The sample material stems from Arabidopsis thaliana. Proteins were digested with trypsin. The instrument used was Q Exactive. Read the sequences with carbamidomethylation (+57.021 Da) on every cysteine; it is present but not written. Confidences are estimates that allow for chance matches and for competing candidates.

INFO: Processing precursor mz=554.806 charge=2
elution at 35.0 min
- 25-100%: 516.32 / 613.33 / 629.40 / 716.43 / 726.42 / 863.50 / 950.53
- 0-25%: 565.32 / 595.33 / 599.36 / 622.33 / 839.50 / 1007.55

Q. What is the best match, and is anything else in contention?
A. TGSFSLVLER (almost certain, 99%)

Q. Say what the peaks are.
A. {"y4": 516.32, "y5": 629.40, "y6": 716.43, "y7": 863.50, "y8": 950.53, "y9": 1007.55}

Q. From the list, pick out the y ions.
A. y4, y5, y6, y7, y8 and y9.

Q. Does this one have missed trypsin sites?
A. None present.